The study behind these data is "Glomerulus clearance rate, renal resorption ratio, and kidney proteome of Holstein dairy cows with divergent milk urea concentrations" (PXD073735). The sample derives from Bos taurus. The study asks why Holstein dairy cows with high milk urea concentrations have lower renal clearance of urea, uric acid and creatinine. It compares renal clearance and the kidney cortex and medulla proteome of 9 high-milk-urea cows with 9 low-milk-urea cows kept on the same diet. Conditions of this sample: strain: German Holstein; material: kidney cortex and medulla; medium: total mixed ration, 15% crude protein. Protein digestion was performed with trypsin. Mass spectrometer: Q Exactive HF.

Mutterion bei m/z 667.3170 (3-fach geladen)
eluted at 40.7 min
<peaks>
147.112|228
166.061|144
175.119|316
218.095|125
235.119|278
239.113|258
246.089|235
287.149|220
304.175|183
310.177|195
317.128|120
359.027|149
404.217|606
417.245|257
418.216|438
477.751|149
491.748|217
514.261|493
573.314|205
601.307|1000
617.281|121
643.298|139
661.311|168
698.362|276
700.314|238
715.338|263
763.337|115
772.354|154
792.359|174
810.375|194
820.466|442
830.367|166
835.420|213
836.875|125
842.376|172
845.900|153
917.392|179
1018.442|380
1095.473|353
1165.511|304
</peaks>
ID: FRPAEPHFTSDGNSFYK
Est. probability: 0.99
PTMs: none; Chemical formula: C92H126N24O27; Monoisotopic mass: 1998.9224 Da; Precursor mass error: +3.4 ppm; Matched intensity: 56%; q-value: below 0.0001; Protein match: Dipeptidyl peptidase 4 (DPP4, P81425); Residues: 356-372; Species: Bos taurus; Residues whose order the peaks leave open: F1-R2, P3-E5, G12-S14
Fragment annotation:
y1 147.112
int(PH) 235.119
b2-17 287.149
b2 304.175
y2 310.177
b7^2 418.216
b8^2 491.748
a5 573.314
b5 601.307
b11^2 643.298
precursor-18^3 661.311
b6 698.362
y12^2 700.314
y6 715.338
b14-18^2 763.337
b14^2 772.354
y7 830.367
b7 835.420
b15-18^2 836.875
y8 917.392
y9 1018.442
y10 1165.511